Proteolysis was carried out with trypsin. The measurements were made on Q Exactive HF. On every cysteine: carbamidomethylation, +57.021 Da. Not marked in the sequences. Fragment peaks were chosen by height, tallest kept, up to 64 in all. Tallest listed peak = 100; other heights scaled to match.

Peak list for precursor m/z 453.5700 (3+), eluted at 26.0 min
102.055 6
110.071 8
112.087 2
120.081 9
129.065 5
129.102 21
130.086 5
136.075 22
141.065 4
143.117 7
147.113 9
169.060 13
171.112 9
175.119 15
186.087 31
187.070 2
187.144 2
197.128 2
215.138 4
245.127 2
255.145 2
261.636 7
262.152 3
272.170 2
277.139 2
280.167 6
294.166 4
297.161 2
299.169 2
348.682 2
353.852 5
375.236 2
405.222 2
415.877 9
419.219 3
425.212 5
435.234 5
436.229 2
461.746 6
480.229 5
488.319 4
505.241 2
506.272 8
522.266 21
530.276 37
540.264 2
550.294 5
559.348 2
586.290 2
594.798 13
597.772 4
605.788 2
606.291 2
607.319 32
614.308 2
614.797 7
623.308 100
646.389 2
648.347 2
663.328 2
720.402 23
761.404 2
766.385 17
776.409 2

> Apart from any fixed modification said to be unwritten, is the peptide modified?
None.

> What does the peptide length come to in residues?
11 amino acid residues.

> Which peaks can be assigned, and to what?
175.12	y1
262.15	y2
425.21	y3
522.27	y4
261.64	y4^2+
766.39	y6
461.75	y7^2+
530.28	y8^2+
353.85	y8^3+
594.80	y9^2+
623.31	y10^2+
415.88	y10^3+
171.11	b2
297.16	b5^2+
419.22	b7^2+
505.24	y4-NH3
586.29	y9-NH3^2+
614.31	y10-H2O^2+
614.80	y10-NH3^2+
143.12	a2
169.06	internal-GE-H2O
187.07	internal-GE
245.13	internal-PF
294.17	internal-HR
480.23	internal-GEHR
102.06	E immonium
110.07	H immonium
112.09	R-NH3 immonium
120.08	F immonium
136.08	Y immonium

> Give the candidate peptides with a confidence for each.
LGEHRPFPYSR
Probability correct: 0.99
Alternatives: none found